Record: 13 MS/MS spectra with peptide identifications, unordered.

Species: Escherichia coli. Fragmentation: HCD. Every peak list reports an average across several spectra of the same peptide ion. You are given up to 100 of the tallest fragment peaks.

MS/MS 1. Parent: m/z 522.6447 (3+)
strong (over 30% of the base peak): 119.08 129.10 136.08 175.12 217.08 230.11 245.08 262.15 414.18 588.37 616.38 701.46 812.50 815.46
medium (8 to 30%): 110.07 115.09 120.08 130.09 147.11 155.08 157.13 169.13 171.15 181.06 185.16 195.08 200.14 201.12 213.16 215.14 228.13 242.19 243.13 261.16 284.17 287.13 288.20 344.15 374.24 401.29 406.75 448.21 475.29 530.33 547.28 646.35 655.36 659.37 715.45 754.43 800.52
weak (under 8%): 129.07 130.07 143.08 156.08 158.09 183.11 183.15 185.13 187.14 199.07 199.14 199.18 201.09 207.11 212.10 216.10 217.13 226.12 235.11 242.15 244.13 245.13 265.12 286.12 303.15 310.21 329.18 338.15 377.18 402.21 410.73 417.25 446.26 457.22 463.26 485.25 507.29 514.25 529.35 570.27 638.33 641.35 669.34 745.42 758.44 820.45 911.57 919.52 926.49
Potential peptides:
1. LKPGMQVPVSQLIR, secure
Bond coverage: 9 of 13
Residues the ladder does not order: L1-K2, P3-Q6
Peak identities: y7 = 812.50, y5 = 616.38, y1 = 175.12, y7(2+) = 406.75, y2 = 288.20, y6 = 715.45, b2 = 242.19, b6 = 655.36, b7 = 754.43, y3 = 401.29, y4 = 529.35, b6-17 = 638.33, y8 = 911.57, y1-17 = 158.09

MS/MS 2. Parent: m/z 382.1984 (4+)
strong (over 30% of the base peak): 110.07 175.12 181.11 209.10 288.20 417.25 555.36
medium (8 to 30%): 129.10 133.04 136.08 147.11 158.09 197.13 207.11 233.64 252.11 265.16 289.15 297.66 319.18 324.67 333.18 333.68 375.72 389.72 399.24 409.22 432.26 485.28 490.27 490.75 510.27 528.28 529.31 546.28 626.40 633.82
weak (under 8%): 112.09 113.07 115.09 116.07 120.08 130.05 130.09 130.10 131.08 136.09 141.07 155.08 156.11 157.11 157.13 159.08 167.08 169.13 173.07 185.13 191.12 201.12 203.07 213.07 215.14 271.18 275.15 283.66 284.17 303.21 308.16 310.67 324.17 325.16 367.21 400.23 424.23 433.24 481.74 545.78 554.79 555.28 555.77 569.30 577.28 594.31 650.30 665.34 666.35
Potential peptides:
1. KRDGHALSDEEIR, secure
Bond coverage: 9 of 12
Residues the ladder does not order: K1-D3, G4-H5
Peak identities: y1 = 175.12, y2 = 288.20, int. HA = 209.10, imm. H = 110.07, y3 = 417.25, int. HA-28 = 181.11, b6(2+) = 333.18, b9(2+) = 490.75, int. HALS = 409.22, b7(2+) = 389.72, y3-18 = 399.24, y1-17 = 158.09, b5(2+) = 297.66, y4-18 = 528.28, b5-17(2+) = 289.15, int. AL-28 = 157.13, b9-18(2+) = 481.74, y2-17 = 271.18, int. AL = 185.13, b3 = 400.23, b6 = 665.34, b5 = 594.31, b8-18(2+) = 424.23, b8(2+) = 433.24, imm. R-17 = 112.09, int. LS = 201.12, b6-18(2+) = 324.17, y1-18 = 157.11, int. SD = 203.07, b5-17 = 577.28

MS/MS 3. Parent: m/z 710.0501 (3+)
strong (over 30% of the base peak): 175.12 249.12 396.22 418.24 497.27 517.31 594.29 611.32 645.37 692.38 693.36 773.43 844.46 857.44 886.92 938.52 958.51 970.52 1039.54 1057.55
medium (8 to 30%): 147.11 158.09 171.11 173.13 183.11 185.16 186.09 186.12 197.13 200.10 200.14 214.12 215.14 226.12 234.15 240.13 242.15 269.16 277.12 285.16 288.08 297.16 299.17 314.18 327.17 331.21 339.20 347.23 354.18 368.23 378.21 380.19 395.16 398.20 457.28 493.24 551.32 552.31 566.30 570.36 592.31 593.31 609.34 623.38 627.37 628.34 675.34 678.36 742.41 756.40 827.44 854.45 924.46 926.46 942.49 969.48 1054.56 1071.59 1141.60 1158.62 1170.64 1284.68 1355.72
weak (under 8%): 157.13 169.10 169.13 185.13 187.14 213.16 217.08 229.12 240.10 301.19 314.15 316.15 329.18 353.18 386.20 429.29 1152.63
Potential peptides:
1. KTAGVLGDDLSLNAQQVSGVR, secure
Bond coverage: 15 of 20
Residues the ladder does not order: K1-A3, G4-V5, G7-D8, G19-V20
Peak identities: y9 = 958.51, y6 = 645.37, y7 = 773.43, y4 = 418.24, y5 = 517.31, y8 = 844.46, b11 = 1057.55, b9 = 857.44, y1 = 175.12, b11-18 = 1039.54, b10 = 970.52, b5 = 457.28, y3 = 331.21, b6 = 570.36, b12 = 1170.64, y7-17 = 756.40, y10 = 1071.59, y11 = 1158.62, b14(2+) = 678.36, y7-18(2+) = 378.21, b8 = 742.41, int. NA = 186.09, y6-17 = 628.34, y1-17 = 158.09, y11-17 = 1141.60, y10-17 = 1054.56, int. LNA = 299.17, int. AQ = 200.10, int. VL-28 = 185.16, b13 = 1284.68, y8-17 = 827.44, b14 = 1355.72, int. GDD = 288.08, int. LG = 171.11, b12-18 = 1152.63, int. DLS = 316.15, a5 = 429.29, int. NAQ = 314.15, int. TAGV = 329.18, b3 = 301.19, int. SLNA = 386.20, int. VL = 213.16, int. DL = 229.12

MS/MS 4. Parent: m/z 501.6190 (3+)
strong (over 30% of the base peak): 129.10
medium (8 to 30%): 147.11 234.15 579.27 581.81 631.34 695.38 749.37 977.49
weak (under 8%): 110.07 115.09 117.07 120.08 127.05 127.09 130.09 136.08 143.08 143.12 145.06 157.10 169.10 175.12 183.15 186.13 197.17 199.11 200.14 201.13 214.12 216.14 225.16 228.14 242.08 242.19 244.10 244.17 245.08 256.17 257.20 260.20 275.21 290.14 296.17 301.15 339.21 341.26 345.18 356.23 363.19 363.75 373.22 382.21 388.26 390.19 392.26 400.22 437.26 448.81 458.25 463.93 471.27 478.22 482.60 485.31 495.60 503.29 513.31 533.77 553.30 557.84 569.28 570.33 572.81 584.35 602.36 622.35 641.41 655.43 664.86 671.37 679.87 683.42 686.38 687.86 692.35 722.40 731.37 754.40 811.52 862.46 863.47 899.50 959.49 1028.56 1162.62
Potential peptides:
1. LKVGKDLGLTDESK, secure
Bond coverage: 13 of 13
Residues the ladder does not order: none
Peak identities: y1-18 = 129.10, y12(2+) = 631.34, y7 = 749.37, y2 = 234.15, y5 = 579.27, y1 = 147.11, y11(2+) = 581.81, y9 = 977.49, y13(2+) = 695.38, b2 = 242.19, int. GK = 186.13, y1-17 = 130.09, y8 = 862.46, y10(2+) = 553.30, y3 = 363.19, y4 = 478.22, int. VGKD = 400.22, y6 = 692.35, y3-18 = 345.18, y13(3+) = 463.93, b3 = 341.26, y8 13C = 863.47, y13-18(2+) = 686.38, y2-18 = 216.14, y11 = 1162.62, b8 = 811.52, int. GKD = 301.15, b2-17 = 225.16, b6 = 641.41, y7-18 = 731.37, int. DE = 245.08, y11-18(2+) = 572.81, int. VG = 157.10, y5(2+) = 290.14, y9-18 = 959.49

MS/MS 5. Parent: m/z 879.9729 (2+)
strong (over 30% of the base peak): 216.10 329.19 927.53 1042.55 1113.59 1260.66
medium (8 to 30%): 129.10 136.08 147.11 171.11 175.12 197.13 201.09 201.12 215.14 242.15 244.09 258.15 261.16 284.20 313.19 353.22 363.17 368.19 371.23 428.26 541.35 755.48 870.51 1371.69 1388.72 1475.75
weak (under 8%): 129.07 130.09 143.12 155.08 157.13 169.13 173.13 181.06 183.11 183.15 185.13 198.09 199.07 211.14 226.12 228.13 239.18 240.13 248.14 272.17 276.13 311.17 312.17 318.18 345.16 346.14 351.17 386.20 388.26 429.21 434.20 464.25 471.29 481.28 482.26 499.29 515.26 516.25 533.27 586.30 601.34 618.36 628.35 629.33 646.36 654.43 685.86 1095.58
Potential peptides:
1. LGLSQFADGDTIIVGPR, secure
Bond coverage: 15 of 16
Residues the ladder does not order: L1-G2
Peak identities: y11 = 1113.59, y12 = 1260.66, y10 = 1042.55, y9 = 927.53, y3 = 329.19, int. SQ = 216.10, y7 = 755.48, y4 = 428.26, int. ADG = 244.09, y5 = 541.35, b2 = 171.11, y14 = 1475.75, b3 = 284.20, y1 = 175.12, y13 = 1388.72, int. TI-18 = 197.13, int. LS = 201.12, int. SQF = 363.17, int. GLS = 258.15, y13-17 = 1371.69, b4-18 = 353.22, b4 = 371.23, int. TI = 215.14, y8 = 870.51, y6 = 654.43, b5 = 499.29, int. GLSQ = 386.20, a2 = 143.12, y13-18(2+) = 685.86, b5-17 = 482.26, y2 = 272.17, b6 = 646.36, int. GLS-18 = 240.13, b5-18 = 481.28, int. LS-28 = 173.13, int. SQ-18 = 198.09, y3-17 = 312.17, int. QF = 276.13, b6-18 = 628.35, b6-17 = 629.33, int. LS-18 = 183.11, a5 = 471.29, a6 = 618.36, int. QF-28 = 248.14, int. GP = 155.08, y11-18 = 1095.58, int. SQF-18 = 345.16, int. SQFA = 434.20

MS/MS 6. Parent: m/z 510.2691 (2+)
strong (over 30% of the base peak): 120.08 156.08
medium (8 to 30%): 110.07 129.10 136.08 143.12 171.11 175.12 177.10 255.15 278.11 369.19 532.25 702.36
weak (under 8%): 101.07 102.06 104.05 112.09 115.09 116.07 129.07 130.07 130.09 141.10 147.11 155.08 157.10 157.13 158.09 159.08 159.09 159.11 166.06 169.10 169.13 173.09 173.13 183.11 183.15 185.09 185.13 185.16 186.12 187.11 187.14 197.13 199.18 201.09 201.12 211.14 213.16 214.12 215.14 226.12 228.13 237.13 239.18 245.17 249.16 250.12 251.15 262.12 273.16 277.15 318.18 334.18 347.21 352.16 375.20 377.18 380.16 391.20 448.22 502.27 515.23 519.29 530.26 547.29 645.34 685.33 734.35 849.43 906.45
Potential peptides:
1. LGFGIYNVH, secure
Bond coverage: 8 of 8
Residues the ladder does not order: none
Peak identities: imm. F = 120.08, y1 = 156.08, imm. H = 110.07, imm. Y = 136.08, y4 = 532.25, b2 = 171.11, a2 = 143.12, y2 = 255.15, int. YN = 278.11, y6 = 702.36, y3 = 369.19, int. GFG = 262.12, a4 = 347.21, y8 = 906.45, b4 = 375.20, int. GIYN = 448.22, y5 = 645.34, int. IYN = 391.20, b3 = 318.18, int. YNV = 377.18, int. GIY = 334.18, int. NV-28 = 186.12, y3-17 = 352.16, y2-18 = 237.13, int. NV = 214.12, int. YN-28 = 250.12, int. IY-28 = 249.16, y4-17 = 515.23, y7 = 849.43, y6-17 = 685.33, int. IY = 277.15

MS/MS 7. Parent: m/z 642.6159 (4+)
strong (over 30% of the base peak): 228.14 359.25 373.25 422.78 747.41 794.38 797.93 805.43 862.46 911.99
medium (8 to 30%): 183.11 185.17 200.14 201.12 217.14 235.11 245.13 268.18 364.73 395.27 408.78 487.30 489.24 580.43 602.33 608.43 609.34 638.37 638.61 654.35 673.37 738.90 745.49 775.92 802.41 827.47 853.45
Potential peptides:
1. KRPLLHVETPPREVLEALANER, probable
Bond coverage: 9 of 21
Residues the ladder does not order: K1-L5, P10-L15, A19-R22
Peak identities: y15(2+) = 862.46, b6(2+) = 373.25, y16(2+) = 911.99, y14(2+) = 797.93, y13(2+) = 747.41, b7(2+) = 422.78, b5 = 608.43, parent-17(4+) = 638.37, b6 = 745.49, y4 = 489.24, y15-18(2+) = 853.45, b8(2+) = 487.30, parent-17(4+) 13C = 638.61, y6 = 673.37, a5 = 580.43, b6-17(2+) = 364.73, y7 = 802.41, y5 = 602.33, y13-17(2+) = 738.90, b2-17 = 268.18

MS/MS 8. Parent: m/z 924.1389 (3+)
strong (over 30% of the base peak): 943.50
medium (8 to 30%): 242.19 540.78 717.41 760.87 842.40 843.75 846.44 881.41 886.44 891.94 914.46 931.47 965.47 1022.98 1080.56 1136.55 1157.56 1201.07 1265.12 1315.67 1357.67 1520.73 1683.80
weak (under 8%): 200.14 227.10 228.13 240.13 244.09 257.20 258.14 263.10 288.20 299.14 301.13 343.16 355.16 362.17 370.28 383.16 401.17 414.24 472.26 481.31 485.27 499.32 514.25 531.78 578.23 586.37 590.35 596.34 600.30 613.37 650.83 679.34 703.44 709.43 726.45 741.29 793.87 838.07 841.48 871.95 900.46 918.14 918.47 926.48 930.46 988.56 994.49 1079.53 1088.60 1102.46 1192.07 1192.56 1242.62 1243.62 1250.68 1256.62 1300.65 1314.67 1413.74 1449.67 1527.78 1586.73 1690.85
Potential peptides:
1. LKKENIDFVYYGGYHPEMGQILR, secure
Bond coverage: 19 of 22
Residues the ladder does not order: G19-I21, L22-R23
Peak identities: y8 = 943.50, y21(3+) = 843.75, y17(2+) = 1022.98, y9 = 1080.56, y12 = 1357.67, y20(2+) = 1201.07, y14(2+) = 842.40, y21(2+) = 1265.12, y19(2+) = 1136.55, y16(2+) = 965.47, y6 = 717.41, y13 = 1520.73, b15(2+) = 914.46, y14 = 1683.80, b2 = 242.19, y22(3+) = 886.44, y9(2+) = 540.78, y7 = 846.44, y15(2+) = 891.94, y13(2+) = 760.87, parent-17(3+) = 918.47, b4 = 499.32, y18(2+) = 1079.53, b6 = 726.45, y12(2+) = 679.34, b14 = 1690.85, y8(2+) = 472.26, y5 = 586.37, y11 = 1300.65, int. DF = 263.10, int. DFV = 362.17, y9-18(2+) = 531.78, b5 = 613.37, b7 = 841.48, y20-17(2+) = 1192.56, int. KE-18 = 240.13, int. NI = 228.13, int. NID = 343.16, int. NI-28 = 200.14, int. KK = 257.20, b3 = 370.28, int. PE = 227.10, int. EN = 244.09, y10 = 1243.62, b10 = 1250.68, y11(2+) = 650.83, int. KE = 258.14, y2 = 288.20, b4-18 = 481.31, y20-18(2+) = 1192.07, y8-17 = 926.48, b5-17 = 596.34, b6-17 = 709.43, int. YH = 301.13, int. KENI = 485.27, b11 = 1413.74, b13 = 1527.78

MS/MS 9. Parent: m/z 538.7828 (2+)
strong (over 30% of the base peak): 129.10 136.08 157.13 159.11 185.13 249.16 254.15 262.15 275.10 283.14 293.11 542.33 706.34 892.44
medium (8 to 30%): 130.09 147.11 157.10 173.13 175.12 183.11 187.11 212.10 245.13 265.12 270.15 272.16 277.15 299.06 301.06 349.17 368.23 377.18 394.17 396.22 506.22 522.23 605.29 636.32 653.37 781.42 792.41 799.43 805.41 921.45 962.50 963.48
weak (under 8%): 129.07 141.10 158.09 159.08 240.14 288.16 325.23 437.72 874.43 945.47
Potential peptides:
1. LASVTVEDSR, secure
Bond coverage: 9 of 9
Residues the ladder does not order: none
Peak identities: y2 = 262.15, y6 = 706.34, y8 = 892.44, a2 = 157.13, b2 = 185.13, b3-18 = 254.15, int. SV-28 = 159.11, y9 = 963.48, y5 = 605.29, b3 = 272.16, y4 = 506.22, y1 = 175.12, y7 = 805.41, y2-17 = 245.13, y3 = 377.18, int. SV = 187.11, int. SVT-18 = 270.15, y8-18(2+) = 437.72, y8-18 = 874.43, int. AS = 159.08, y9-18 = 945.47, int. SVT = 288.16, y1-17 = 158.09

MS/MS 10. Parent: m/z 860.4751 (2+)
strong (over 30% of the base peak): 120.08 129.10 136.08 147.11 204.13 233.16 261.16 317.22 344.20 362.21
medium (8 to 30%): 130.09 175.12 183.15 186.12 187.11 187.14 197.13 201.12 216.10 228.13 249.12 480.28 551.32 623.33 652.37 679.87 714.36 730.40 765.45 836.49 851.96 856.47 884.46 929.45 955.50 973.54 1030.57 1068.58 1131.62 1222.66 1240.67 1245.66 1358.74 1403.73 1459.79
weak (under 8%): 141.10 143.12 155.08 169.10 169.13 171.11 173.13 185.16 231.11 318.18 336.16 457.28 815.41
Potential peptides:
1. LFTLNTGHAITAYLGK, secure
Bond coverage: 14 of 15
Residues the ladder does not order: L1-F2
Peak identities: y2 = 204.13, a2 = 233.16, b2 = 261.16, imm. F = 120.08, imm. Y = 136.08, y1-18 = 129.10, y3 = 317.22, b3 = 362.21, y1 = 147.11, b3-18 = 344.20, y6 = 652.37, y1-17 = 130.09, y14(2+) = 730.40, y12 = 1245.66, y2-18 = 186.12, y10 = 1030.57, y4 = 480.28, b9 = 955.50, y8 = 836.49, y11 = 1131.62, b13 = 1403.73, y9 = 973.54, parent-17(2+) = 851.96, b12 = 1240.67, y13(2+) = 679.87, y5 = 551.32, b8 = 884.46, b10 = 1068.58, y7 = 765.45, y12(2+) = 623.33, int. FT = 249.12, y2-17 = 187.11, y14 = 1459.79, y13 = 1358.74, int. LN = 228.13, b12-18 = 1222.66, a8 = 856.47, int. NT = 216.10, int. TAY = 336.16, b4-18 = 457.28, int. FT-18 = 231.11, int. LG = 171.11, int. LG-28 = 143.12

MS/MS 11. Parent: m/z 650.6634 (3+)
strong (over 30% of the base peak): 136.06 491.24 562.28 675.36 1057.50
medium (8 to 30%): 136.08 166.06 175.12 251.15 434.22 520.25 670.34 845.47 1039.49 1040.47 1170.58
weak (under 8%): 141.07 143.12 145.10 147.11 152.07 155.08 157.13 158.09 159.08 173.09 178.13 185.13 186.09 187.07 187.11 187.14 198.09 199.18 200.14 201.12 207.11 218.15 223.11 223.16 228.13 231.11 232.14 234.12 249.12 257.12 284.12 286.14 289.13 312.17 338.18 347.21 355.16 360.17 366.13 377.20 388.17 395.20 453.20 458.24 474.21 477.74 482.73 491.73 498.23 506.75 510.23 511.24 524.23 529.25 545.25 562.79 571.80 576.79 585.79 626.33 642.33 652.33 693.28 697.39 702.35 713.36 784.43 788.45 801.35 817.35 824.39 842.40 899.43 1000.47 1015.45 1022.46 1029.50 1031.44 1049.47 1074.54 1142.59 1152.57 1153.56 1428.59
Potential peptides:
1. LAFAGLKYADVGSFDYGR, probable
Bond coverage: 7 of 17
Residues the ladder does not order: L1-A2, F3-A9, D10-V11, G12-F14
Peak identities: y1 = 175.12, imm. Y = 136.08, y7 = 801.35, b2 = 185.13, a2 = 157.13, y3 = 395.20, y1-17 = 158.09, y9 = 1015.45, y4 = 510.23, y3-18 = 377.20, y2 = 232.14

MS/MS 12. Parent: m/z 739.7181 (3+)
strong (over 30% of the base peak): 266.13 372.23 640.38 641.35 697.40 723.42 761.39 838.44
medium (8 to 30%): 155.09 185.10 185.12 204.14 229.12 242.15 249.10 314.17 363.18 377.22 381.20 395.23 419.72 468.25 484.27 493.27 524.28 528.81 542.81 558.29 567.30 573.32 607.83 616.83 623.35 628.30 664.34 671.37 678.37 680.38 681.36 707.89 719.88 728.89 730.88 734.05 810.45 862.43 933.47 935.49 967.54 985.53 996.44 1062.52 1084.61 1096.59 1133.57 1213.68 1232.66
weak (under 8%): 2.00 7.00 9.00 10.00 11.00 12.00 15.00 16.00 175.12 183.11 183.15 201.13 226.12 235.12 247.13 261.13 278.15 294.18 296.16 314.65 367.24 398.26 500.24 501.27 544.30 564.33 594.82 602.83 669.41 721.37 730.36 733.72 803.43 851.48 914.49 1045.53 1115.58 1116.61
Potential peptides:
1. KTAQELDKAVAEATPYEPAGK, secure
Bond coverage: 13 of 20
Residues the ladder does not order: K1-E5, D7-K8, P18-A19, G20-K21
Peak identities: y7 = 761.39, y4 = 372.23, y11 = 1133.57, b5 = 558.29, y8 = 862.43, y9 = 933.47, y7(2+) = 381.20, y10 = 1062.52, b9-18(2+) = 484.27, b6 = 671.37, b10(2+) = 542.81, b14(2+) = 728.89, y6 = 664.34, int. AVA = 242.15, parent-17(3+) = 734.05, b9(2+) = 493.27, b10 = 1084.61, y2 = 204.14, b9 = 985.53, b9-18 = 967.54, b14-18(2+) = 719.88, b13(2+) = 678.37, int. PAG = 226.12, parent-18(3+) = 733.72, b8 = 914.49, y5 = 501.27

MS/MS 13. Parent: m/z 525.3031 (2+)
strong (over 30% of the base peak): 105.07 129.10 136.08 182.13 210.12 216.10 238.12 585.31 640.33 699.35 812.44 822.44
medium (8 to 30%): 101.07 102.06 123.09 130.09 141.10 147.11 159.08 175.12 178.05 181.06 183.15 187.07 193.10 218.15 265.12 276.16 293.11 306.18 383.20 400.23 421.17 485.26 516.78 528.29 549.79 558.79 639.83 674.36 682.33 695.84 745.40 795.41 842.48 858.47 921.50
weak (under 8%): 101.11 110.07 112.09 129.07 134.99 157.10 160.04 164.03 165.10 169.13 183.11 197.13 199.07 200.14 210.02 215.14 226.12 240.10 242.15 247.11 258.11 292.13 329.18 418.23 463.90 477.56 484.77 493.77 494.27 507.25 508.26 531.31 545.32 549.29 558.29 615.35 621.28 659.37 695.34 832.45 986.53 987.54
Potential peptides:
1. KVYQLAEAK, secure
Bond coverage: 7 of 8
Residues the ladder does not order: A6-E7
Peak identities: y1-18 = 129.10, y7 = 822.44, imm. Y = 136.08, y1 = 147.11, y2 = 218.15, y1-17 = 130.09, y8 = 921.50, imm. Q = 101.07, parent-17(2+) = 516.78, imm. E = 102.06, b5-17 = 615.35, y5 = 531.31, b7 = 832.45, y6 = 659.37, y4 = 418.23, y2-18 = 200.14, a1 = 101.11, y3-18 = 329.18